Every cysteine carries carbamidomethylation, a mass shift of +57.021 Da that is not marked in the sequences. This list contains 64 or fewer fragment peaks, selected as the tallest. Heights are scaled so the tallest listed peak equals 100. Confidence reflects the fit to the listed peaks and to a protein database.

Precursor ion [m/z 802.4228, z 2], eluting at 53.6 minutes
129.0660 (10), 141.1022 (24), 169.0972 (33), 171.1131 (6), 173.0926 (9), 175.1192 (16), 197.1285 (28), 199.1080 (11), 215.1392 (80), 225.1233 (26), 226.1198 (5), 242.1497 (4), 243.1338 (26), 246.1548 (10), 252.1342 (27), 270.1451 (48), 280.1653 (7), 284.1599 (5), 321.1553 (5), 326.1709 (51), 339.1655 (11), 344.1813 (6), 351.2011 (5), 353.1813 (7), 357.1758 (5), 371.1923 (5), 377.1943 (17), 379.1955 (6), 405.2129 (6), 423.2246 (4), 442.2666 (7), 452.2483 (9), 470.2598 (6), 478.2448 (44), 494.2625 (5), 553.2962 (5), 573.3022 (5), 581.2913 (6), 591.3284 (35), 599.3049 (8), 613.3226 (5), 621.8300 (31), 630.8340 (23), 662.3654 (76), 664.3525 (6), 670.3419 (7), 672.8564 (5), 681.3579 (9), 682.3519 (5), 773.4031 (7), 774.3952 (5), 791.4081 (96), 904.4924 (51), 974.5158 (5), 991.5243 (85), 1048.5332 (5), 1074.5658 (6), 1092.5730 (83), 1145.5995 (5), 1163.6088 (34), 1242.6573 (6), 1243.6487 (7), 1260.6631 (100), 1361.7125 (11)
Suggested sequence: EITPATSLEALTMAR, secure, 99%
Elemental formula: C68H118N18O24S; Calculated mass: 1602.8287 Da; Precursor error: +1.5 ppm; Backbone bonds with an ion: 13 of 14; Organism: Homo sapiens; Order not fixed by the main ion series: E1-I2
Fragment matches:
141.10  int PA-CO
169.10  int PA
171.11  int TP-CO
173.09  int AT
175.12  y1
199.11  int TP
215.14  a2
225.12  b2-H2O
243.13  b2
246.15  y2
252.13  int TPA-H2O
270.15  int TPA
326.17  b3-H2O
344.18  b3
357.18  int PATS
371.19  int TPAT
377.19  y3
423.22  b4-H2O
470.26  int PATSL
478.24  y4
494.26  b5-H2O
573.30  y11-H2O²⁺
591.33  y5
599.30  int PATSLE
613.32  b6
621.83  y12-H2O²⁺
630.83  y12²⁺
662.37  y6
681.36  y13²⁺
773.40  y7-H2O
791.41  y7
904.49  y8
991.52  y9
1074.57  y10-H2O
1092.57  y10
1145.60  y11-H2O
1163.61  y11
1242.66  y12-H2O
1260.66  y12
1361.71  y13

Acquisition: The sample material stems from Homo sapiens. Fragmentation: HCD.